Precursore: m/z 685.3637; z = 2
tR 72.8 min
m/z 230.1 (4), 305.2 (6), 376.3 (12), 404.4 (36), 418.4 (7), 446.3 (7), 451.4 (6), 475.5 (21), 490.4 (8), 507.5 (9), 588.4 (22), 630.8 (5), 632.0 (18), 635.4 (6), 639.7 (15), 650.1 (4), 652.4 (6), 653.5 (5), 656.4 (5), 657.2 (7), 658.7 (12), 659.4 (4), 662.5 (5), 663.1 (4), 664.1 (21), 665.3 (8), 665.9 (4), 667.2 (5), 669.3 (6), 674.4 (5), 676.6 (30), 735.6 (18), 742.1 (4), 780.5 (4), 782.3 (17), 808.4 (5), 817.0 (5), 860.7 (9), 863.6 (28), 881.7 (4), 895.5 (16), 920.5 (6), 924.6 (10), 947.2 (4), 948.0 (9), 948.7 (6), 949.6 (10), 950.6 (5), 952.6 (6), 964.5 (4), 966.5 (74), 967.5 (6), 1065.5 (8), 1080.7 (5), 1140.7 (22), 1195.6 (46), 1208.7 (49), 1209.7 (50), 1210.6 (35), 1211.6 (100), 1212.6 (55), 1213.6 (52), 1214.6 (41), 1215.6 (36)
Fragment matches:
966.5  y(8)
1195.6  b(8)
404.4  b(1)
676.6  precursor-H2O++
863.6  b(5)
588.4  b(3)
475.5  b(2)
735.6  b(4)
782.3  y(6)
895.5  y(7)
376.3  a(1)
920.5  b(6)
967.5  y(8) iso1
635.4  y(5)
1080.7  b(7)
What it could be:
  (tmtpro)-VALFQGC(cam)DR: firm, 99%
PTMs: a TMTpro tag on the N-terminus and carbamidomethylation on C7
Chemical formula: C53[13C]7H97N15[15N]2O17S
Theoretical neutral mass: 1368.7145 Da
Error: -1.2 ppm
Backbone bonds with an ion: 8 of 8
Species: Mus musculus
Observed mass: 1368.713 Da

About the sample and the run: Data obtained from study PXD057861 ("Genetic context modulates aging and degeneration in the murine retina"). Taxon: Mus musculus. Experimental condition: material: retina; mixed conditions: nine mouse strains at 4, 12 and 18 months, both sexes, plus pooled carrier channel. The proteins underwent trypsin digestion. MS instrument: Orbitrap Eclipse | fragmentation: CID. Fragment masses are of low resolution, good to about 0.5 m/z.